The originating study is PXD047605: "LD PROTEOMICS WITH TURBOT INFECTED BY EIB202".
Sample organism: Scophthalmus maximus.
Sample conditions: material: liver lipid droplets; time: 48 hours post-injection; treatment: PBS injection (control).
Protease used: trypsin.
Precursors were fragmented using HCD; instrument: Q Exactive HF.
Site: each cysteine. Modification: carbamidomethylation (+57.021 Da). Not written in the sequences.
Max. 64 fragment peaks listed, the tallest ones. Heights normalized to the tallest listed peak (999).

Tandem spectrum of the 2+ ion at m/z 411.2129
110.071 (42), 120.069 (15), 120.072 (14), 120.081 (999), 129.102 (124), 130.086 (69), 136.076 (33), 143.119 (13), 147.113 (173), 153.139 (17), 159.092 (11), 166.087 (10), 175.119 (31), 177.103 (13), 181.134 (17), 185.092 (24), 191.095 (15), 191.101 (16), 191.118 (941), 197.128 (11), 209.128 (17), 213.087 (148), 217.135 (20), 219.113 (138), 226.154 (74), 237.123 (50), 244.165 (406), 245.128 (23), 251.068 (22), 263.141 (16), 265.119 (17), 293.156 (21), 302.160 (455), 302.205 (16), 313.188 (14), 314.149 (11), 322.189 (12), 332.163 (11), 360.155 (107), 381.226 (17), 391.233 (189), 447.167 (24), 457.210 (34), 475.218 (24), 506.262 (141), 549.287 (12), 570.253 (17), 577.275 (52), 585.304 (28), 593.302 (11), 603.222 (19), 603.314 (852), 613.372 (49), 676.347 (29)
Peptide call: AFPDFPK - 0.99
PTMs: none
Calculated monoisotopic mass: 820.4119 Da
Mass error: -0.8 ppm
Cleavages seen: 5 of 6
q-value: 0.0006
Order taken from the database: A1-F2
Fragment assignments:
| m/z | ion |
|---|---|
| 120.081 | immonium F |
| 129.102 | y1-H2O |
| 130.086 | y1-NH3 |
| 147.113 | y1 |
| 185.092 | int PD-CO |
| 191.118 | a2 |
| 213.087 | int PD |
| 217.135 | int FP-CO |
| 219.113 | b2 |
| 226.154 | y2-H2O |
| 244.165 | y2 |
| 245.128 | int FP |
| 293.156 | y5-H2O 2+ |
| 302.160 | y5 2+ |
| 360.155 | int FPD |
| 391.233 | y3 |
| 457.210 | int PDFP |
| 506.262 | y4 |
| 585.304 | y5-H2O |
| 603.314 | y5 |